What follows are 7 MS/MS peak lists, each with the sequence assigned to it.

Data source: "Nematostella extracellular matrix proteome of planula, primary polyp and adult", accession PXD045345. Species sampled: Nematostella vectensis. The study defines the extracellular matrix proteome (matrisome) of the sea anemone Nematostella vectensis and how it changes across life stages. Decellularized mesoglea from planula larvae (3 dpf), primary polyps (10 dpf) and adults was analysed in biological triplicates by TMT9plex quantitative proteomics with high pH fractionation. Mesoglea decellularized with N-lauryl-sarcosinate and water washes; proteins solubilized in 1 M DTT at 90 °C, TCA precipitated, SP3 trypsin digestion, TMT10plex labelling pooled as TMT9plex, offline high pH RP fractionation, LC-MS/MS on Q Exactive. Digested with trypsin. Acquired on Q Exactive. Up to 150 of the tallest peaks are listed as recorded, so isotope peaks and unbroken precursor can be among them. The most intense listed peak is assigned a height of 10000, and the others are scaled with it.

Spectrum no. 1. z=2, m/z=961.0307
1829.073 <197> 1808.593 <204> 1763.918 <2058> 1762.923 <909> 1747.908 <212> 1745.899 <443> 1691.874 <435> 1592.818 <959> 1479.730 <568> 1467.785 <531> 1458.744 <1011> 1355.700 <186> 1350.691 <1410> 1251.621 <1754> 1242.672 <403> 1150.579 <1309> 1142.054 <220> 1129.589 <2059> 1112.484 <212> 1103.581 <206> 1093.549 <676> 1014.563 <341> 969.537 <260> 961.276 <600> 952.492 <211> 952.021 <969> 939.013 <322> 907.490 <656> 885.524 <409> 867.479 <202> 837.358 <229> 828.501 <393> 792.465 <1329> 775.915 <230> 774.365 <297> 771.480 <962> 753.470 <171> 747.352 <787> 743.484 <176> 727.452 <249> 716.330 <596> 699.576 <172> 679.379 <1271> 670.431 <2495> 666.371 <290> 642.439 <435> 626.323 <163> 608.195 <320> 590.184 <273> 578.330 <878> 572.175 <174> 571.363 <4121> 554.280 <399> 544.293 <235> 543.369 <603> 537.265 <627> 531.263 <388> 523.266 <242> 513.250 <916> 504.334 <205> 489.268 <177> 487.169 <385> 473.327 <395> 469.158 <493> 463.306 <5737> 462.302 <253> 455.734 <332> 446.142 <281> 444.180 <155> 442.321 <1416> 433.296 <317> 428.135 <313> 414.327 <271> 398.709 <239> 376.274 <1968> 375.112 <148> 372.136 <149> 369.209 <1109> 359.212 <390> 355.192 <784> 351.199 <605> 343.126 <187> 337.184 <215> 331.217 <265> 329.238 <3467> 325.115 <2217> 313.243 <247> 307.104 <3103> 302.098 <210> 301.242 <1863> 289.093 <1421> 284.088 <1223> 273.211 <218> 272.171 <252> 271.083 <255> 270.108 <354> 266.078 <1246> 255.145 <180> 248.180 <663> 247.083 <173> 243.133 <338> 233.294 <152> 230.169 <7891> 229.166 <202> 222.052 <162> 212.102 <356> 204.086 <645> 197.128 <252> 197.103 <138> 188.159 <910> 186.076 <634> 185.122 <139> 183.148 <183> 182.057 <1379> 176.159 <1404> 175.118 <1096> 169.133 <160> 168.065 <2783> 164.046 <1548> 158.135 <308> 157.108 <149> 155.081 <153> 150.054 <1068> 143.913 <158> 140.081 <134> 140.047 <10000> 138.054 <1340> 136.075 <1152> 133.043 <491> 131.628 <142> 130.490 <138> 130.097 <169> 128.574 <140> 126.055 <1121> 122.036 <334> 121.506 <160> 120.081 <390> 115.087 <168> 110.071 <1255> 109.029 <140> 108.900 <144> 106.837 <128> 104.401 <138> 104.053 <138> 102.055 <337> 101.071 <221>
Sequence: [+229.1629]-VLEVTGGEN[+0.9840]ITDSK[+229.1629], 99%
Modified residues: a TMT 6/10/11-plex tag on the N-terminus, deamidation on N9 and a TMT 6/10/11-plex tag on K14
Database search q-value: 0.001
Residues the ladder does not order: none
Peak annotations:
230.169 tag ion
463.306 y2
571.363 b3
329.238 b1
670.431 b4
1129.589 b9
376.274 y1
301.242 a1
1251.621 y10
442.321 b2
1350.691 y11
792.465 y5
1150.579 y9
679.379 y4
284.088 internal GEN[+0.9840]-H2O
1458.744 b12
952.021 p-H2O²⁺
771.480 b5
1592.818 y13
578.330 y3
1093.549 y8
907.490 y6
543.369 a3
1479.730 y12
642.439 a4
885.524 b7
1242.672 b10
828.501 b6
1014.563 b8
102.055 imm(E)
414.327 a2
302.098 internal GEN[+0.9840]
743.484 a5
753.470 b5-H2O

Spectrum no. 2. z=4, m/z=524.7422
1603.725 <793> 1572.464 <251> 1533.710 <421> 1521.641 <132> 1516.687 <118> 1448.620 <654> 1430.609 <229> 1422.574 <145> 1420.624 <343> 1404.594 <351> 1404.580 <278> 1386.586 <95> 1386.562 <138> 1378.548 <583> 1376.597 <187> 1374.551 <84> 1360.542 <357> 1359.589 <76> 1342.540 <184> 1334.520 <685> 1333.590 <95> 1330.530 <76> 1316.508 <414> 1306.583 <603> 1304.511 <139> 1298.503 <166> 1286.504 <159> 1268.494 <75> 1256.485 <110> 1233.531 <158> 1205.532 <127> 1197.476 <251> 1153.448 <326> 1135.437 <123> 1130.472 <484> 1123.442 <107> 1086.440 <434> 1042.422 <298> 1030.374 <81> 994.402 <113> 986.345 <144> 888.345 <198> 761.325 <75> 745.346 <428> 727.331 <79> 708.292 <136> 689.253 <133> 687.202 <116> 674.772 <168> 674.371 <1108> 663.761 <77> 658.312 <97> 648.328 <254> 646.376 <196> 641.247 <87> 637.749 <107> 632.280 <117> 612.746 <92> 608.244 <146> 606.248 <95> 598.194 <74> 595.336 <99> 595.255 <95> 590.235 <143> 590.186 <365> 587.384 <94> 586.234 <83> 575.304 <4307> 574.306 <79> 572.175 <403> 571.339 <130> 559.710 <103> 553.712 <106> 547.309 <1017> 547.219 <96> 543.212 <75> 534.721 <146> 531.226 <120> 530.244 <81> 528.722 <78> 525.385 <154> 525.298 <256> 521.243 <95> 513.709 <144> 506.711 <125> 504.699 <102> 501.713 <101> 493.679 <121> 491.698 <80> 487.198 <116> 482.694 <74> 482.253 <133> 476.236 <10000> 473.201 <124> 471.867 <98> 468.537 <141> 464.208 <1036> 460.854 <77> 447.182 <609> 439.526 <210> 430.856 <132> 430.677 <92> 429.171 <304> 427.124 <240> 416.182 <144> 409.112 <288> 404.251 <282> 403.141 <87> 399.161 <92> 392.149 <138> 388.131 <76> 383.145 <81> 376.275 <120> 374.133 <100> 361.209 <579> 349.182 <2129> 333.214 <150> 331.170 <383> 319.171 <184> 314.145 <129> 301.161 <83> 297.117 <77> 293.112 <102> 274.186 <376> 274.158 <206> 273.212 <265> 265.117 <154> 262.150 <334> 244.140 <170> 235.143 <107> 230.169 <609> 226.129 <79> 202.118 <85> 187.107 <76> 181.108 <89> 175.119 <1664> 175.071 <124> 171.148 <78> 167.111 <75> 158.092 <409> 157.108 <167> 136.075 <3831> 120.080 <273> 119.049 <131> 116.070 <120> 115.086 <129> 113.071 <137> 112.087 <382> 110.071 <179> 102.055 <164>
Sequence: [+229.1629]-MDVVYETQTNIADSSR and a calcium ion in place of two protons (+37.947 Da), position not fixed by the fragments, 90%
Peak annotations:
476.236 b2
575.304 b3
136.075 imm(Y)
349.182 y3
175.119 y1
674.371 b4
464.208 y4
547.309 a3
1448.620 b10
230.169 tag ion
447.182 y4-NH3
361.209 b1
745.346 y7-NH3
158.092 y1-NH3
331.170 y3-H2O
112.087 imm(R-NH3)
1420.624 a10
262.150 y2
648.328 y6
1430.609 b10-H2O
646.376 a4
244.140 y2-H2O
157.108 y1-H2O
1233.531 b8
333.214 a1
1422.574 y12
1521.641 y13
1205.532 a8
175.071 internal SS
761.325 y13²⁺

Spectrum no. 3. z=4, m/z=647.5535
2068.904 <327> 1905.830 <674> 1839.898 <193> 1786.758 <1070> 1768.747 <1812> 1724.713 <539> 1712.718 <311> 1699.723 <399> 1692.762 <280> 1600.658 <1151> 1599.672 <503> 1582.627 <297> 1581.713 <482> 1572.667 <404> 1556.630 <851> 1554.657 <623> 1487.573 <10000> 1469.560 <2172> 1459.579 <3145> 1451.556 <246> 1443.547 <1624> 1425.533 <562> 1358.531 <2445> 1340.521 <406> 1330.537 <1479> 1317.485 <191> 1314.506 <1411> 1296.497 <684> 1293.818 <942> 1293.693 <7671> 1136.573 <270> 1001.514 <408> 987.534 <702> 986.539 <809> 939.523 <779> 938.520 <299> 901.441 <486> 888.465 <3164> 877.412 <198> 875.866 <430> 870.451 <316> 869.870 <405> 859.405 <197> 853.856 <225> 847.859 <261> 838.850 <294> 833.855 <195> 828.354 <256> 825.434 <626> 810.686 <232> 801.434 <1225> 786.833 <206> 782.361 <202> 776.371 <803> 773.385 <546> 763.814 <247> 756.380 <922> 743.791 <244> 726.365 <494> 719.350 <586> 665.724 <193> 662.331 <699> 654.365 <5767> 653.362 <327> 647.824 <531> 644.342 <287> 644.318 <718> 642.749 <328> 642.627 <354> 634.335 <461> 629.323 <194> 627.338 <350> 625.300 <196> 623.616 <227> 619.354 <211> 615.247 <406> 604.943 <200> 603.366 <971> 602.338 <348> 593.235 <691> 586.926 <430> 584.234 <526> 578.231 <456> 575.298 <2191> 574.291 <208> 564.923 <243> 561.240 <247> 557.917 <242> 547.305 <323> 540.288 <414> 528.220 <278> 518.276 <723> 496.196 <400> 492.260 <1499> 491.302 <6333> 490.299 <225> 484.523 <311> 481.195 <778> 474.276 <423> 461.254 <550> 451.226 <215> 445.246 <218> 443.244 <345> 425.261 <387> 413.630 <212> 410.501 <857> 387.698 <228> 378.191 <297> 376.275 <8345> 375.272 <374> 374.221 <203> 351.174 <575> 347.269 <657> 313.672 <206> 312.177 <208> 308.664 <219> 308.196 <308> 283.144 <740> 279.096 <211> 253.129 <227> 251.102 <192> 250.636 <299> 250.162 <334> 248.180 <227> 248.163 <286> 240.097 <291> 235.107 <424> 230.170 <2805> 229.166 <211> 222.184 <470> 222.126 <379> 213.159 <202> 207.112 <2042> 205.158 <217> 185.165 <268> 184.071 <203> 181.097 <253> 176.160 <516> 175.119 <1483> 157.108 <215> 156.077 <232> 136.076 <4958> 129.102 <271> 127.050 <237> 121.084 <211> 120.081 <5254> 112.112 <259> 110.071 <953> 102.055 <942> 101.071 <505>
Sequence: [+229.1629]-SGSGGSGGTEANEEIVSFYDK[+229.1629] plus a calcium ion in place of two protons (+37.947 Da), site not determined, 90%
Peak annotations:
1487.573 b14
376.275 y1
491.302 y2
654.365 y3
120.081 imm(F)
136.076 imm(Y)
888.465 y5
1459.579 a14
230.170 tag ion
1358.531 b13
575.298 b5
1469.560 b14-H2O
207.112 internal SF-CO
1768.747 b17-H2O
1330.537 a13
801.434 y4
1600.658 b15
1786.758 b17
102.055 imm(E)
776.371 b8
518.276 b4
644.318 b6-H2O
662.331 b6
719.350 b7
461.254 b3
634.335 a6
235.107 internal SF
474.276 y2-NH3
1340.521 b13-H2O
1572.667 a15
1699.723 b16
443.244 b3-H2O
547.305 a5
870.451 y5-H2O
1692.762 y12-H2O
185.165 internal IV-CO
121.084 imm(F) 13C
279.096 internal YD
374.221 b2
213.159 internal IV
877.412 b9
859.405 b9-H2O
251.102 internal YD-CO

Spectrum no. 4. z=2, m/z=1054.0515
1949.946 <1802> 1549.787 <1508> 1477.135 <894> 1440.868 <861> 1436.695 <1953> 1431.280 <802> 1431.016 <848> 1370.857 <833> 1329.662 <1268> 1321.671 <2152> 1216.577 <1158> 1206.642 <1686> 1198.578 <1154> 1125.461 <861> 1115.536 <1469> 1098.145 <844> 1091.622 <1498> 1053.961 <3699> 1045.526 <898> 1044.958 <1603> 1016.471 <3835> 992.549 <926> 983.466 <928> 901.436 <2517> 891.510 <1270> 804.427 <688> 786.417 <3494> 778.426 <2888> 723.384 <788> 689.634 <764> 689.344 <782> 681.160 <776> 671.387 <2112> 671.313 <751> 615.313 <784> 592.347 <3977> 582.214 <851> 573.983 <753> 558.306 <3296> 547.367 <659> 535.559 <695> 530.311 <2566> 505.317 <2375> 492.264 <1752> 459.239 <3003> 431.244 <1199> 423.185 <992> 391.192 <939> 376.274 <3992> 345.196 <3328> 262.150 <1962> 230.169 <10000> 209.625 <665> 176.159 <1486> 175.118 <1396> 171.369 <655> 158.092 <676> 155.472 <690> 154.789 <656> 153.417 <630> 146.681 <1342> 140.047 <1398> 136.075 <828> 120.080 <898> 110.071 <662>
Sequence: [+229.1629]-N[+0.9840]NVIDDDVTLWSEK[+229.1629], 98%
Modified residues: a TMT 6/10/11-plex tag on the N-terminus, deamidation on N1 and a TMT 6/10/11-plex tag on K14
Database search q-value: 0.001
Residues the ladder does not order: none
Peak annotations:
230.169 tag ion
376.274 y1
592.347 y3
1016.471 b7
786.417 b5
345.196 b1
558.306 b3
459.239 b2
778.426 y4
530.311 a3
901.436 b6
505.317 y2
1321.671 y9
671.387 b4
1436.695 y10
1206.642 y8
1549.787 y11
1091.622 y7
1115.536 b8
891.510 y5
1329.662 b10
431.244 a2
1216.577 b9
1198.578 b9-H2O
992.549 y6
1045.526 p-NH3²⁺

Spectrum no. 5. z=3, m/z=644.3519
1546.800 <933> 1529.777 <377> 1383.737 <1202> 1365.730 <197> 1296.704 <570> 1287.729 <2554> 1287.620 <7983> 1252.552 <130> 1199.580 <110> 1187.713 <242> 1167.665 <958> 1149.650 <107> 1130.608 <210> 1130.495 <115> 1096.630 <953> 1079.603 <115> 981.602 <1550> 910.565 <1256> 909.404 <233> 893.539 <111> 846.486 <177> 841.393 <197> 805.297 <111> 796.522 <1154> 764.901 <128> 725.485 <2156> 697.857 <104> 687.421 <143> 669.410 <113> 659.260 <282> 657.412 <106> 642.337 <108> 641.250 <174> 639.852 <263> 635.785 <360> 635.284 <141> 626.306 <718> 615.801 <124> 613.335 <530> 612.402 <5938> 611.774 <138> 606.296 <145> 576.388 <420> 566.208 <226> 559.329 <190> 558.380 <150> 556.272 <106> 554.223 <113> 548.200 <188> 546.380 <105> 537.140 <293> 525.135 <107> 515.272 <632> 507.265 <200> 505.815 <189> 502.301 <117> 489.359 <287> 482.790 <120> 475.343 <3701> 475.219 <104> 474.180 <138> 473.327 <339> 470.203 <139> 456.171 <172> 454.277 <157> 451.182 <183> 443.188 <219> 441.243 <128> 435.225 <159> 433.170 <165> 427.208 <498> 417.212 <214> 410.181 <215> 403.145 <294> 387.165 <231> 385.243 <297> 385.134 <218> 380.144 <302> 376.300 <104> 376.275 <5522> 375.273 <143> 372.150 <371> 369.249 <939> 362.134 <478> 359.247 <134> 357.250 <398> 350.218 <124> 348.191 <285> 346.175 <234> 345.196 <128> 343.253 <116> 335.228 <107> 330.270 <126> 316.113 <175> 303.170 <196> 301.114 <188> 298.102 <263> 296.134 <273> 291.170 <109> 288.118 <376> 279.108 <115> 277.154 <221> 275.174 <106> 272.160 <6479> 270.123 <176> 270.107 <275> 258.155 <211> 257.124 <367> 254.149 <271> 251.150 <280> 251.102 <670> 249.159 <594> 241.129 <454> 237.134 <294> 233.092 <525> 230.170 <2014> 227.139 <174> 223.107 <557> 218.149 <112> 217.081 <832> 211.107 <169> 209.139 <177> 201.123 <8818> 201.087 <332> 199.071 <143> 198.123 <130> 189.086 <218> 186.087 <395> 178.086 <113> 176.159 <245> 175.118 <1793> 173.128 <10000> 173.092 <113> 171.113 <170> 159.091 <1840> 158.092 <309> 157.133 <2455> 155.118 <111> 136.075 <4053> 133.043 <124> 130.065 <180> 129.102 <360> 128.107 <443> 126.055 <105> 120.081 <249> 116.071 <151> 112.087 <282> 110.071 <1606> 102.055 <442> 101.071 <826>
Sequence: TVAIYSEADANALHVK[+229.1629], 99%
Modified residues: a TMT 6/10/11-plex tag on K16
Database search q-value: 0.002
Residues the ladder does not order: T1-V2
Peak annotations:
173.128 a2
201.123 b2
272.160 b3
612.402 y3
376.275 y1
136.075 imm(Y)
475.343 y2
725.485 y4
230.170 tag ion
110.071 imm(H)
981.602 y7
910.565 y6
1383.737 y11
796.522 y5
1167.665 y9
1096.630 y8
1546.800 y12
217.081 internal SE
251.102 internal YS
249.159 internal IY-CO
1296.704 y10
223.107 internal YS-CO
233.092 internal YS-H2O
362.134 internal YSE-H2O
102.055 imm(E)
357.250 a4
186.087 internal AN
1529.777 y12-NH3
288.118 internal SEA
372.150 internal ADAN
257.124 internal ANA
201.087 internal EA
158.092 internal AN-CO
380.144 internal YSE
385.243 b4
237.134 internal HV
403.145 internal SEAD
348.191 internal AIY
251.150 internal LH
270.107 internal SEA-H2O
254.149 b3-H2O
639.852 y10-H2O²⁺
298.102 internal EAD-H2O
277.154 internal IY
189.086 internal SE-CO
1365.730 y11-H2O
301.114 internal DAN
451.182 internal YSEA
209.139 internal HV-CO
316.113 internal EAD
171.113 internal VA
435.225 internal AIYS
199.071 internal SE-H2O
359.247 y1-NH3
764.901 y12-H2O²⁺
350.218 internal LHV
482.790 y7-NH3²⁺
1079.603 y8-NH3
173.092 internal EA-CO
893.539 y6-NH3
1149.650 y9-H2O

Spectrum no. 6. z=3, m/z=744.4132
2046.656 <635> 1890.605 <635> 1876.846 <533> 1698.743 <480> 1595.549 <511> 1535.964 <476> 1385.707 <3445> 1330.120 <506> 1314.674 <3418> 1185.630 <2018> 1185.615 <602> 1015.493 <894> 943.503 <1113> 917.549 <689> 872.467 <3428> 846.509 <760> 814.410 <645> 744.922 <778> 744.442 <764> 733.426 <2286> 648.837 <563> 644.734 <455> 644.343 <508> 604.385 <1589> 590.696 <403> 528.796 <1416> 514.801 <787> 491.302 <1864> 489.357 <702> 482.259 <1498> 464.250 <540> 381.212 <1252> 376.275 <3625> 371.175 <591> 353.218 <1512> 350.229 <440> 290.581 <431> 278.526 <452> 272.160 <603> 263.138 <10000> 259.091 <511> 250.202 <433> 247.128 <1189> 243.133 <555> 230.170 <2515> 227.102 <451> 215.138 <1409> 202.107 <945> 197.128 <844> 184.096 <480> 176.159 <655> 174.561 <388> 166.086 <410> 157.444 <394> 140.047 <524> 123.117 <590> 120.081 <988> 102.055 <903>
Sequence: [+229.1629]-RELEDALEEAIELDK[+229.1629], 99%
Modified residues: a TMT 6/10/11-plex tag on the N-terminus and a TMT 6/10/11-plex tag on K15
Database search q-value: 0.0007
Cleavage: one end was not made by the enzyme
Residues the ladder does not order: R1-D5
Peak annotations:
376.275 y1
1385.707 b10
872.467 b5
1314.674 b9
230.170 tag ion
733.426 y4
1185.630 b8
491.302 y2
604.385 y3
528.796 b7²⁺
215.138 internal EL-CO
943.503 b6
102.055 imm(E)
846.509 y5
917.549 y6
648.837 b9-H2O²⁺
243.133 internal EL
259.091 internal EE

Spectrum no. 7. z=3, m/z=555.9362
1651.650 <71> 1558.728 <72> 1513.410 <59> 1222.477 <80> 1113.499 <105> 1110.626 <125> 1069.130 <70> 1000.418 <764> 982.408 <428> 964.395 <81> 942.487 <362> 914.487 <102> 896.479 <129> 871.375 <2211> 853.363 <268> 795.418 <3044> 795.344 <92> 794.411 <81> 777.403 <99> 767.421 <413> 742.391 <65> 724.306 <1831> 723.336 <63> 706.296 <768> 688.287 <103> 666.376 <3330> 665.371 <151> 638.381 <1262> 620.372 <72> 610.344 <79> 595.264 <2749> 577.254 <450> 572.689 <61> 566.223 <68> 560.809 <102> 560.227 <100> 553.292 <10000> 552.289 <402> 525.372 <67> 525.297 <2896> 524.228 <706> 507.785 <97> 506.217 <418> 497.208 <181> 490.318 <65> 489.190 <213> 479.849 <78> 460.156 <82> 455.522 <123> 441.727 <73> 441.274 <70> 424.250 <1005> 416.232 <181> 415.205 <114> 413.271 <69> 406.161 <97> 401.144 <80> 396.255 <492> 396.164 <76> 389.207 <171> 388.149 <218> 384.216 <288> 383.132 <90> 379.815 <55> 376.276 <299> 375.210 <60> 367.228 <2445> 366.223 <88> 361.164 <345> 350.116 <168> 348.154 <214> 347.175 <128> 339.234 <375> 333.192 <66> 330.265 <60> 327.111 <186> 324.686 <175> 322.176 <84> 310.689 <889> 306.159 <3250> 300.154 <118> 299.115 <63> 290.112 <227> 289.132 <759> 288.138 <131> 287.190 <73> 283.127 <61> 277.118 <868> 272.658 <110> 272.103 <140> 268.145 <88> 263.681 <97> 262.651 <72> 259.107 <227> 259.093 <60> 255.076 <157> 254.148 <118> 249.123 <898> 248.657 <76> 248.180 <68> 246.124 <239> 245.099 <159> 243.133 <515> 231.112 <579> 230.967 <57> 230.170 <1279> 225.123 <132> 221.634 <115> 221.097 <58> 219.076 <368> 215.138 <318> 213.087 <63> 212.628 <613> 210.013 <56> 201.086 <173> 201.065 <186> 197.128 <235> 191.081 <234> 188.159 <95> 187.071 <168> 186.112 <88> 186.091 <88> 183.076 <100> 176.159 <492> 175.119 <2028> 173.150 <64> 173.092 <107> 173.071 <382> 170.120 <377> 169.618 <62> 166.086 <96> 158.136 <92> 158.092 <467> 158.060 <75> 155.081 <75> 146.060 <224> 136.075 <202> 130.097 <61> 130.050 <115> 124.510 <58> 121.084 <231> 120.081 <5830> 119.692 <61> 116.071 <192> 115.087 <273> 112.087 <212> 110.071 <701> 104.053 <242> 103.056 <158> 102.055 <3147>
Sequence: [+229.1629]-HGELEFEAW[+31.9898]MR, 90%
Modified residues: a TMT 6/10/11-plex tag on the N-terminus and dioxidation on W9
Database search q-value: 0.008
Residues the ladder does not order: none
Peak annotations:
553.292 b3
120.081 imm(F)
666.376 b4
306.159 y2
102.055 imm(E)
795.418 b5
525.297 a3
595.264 y4
367.228 b1
871.375 y6
175.119 y1
724.306 y5
230.170 tag ion
638.381 a4
424.250 b2
249.123 internal EF-CO
277.118 internal EF
706.296 y5-H2O
1000.418 y7
289.132 y2-NH3
524.228 y3
110.071 imm(H)
212.628 b2²⁺
243.133 internal EL
396.255 a2
158.092 y1-NH3
577.254 y4-H2O
982.408 y7-H2O
506.217 y3-H2O
767.421 a5
339.234 a1
942.487 b6
215.138 internal EL-CO
853.363 y6-H2O
104.053 imm(M)
121.084 imm(F) 13C
259.107 internal EF-H2O
290.112 internal AW[+31.9898]
388.149 internal EFE-H2O
348.154 internal FEA
112.087 imm(R-NH3)
324.686 b4-H2O²⁺
201.086 internal EA
389.207 b5-H2O²⁺
350.116 internal W[+31.9898]M
187.071 internal GE
225.123 internal EL-H2O
300.154 internal GEL
173.092 internal EA-CO
1113.499 y8
914.487 a6
183.076 internal EA-H2O
777.403 b5-H2O
406.161 internal EFE
268.145 b3-H2O²⁺
566.223 internal FEAW[+31.9898]